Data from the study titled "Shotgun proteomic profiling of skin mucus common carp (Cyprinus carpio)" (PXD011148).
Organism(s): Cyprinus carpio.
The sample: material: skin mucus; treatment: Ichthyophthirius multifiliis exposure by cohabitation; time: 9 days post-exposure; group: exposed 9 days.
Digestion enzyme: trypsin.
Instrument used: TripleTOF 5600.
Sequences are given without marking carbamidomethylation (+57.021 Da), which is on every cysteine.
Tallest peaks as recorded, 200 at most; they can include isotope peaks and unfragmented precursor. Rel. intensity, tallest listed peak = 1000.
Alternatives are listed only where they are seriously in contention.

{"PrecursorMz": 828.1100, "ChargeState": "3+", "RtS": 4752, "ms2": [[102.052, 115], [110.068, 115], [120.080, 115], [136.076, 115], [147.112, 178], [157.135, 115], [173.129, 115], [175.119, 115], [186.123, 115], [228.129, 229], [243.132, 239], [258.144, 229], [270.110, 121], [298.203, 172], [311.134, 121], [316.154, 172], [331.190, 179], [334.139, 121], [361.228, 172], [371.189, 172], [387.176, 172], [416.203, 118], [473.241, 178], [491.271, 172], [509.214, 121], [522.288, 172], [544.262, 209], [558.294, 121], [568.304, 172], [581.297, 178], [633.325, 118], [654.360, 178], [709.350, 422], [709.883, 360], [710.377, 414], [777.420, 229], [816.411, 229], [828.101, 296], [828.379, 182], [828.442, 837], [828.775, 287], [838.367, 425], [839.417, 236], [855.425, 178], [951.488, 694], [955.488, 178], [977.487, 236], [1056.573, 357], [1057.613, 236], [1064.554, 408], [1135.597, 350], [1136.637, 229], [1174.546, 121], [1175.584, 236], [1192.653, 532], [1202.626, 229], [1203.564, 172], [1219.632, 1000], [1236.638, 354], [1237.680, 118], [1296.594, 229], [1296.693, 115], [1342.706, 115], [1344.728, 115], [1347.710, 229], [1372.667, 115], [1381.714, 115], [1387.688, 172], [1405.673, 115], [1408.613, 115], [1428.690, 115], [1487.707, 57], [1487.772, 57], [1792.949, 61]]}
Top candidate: VQLEREISTYKALLEGAGEFTK [90%]
Mods: none; Theoretical neutral mass: 2481.3115 Da; Explained intensity: 31%; Backbone bonds with an ion: 8 of 21; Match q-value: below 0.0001; Neutral mass: 2481.308 Da; Order not shown by the fragments: V1-T9, L14-E15, G16-A17, G18-T21
Fragment annotation: 1219.632 -> b(10); 951.488 -> y(9); 709.350 -> y(7); 1064.554 -> y(10); 709.883 -> b(12)^2; 1056.573 -> b(9); 1135.597 -> y(11); 1202.626 -> b(10)-NH3; 1347.710 -> b(11); 147.112 -> y(1); 581.297 -> y(5); 371.189 -> int(QLE); 568.304 -> y(11)^2; 334.139 -> int(GEF); 120.080 -> immonium F; 136.076 -> immonium Y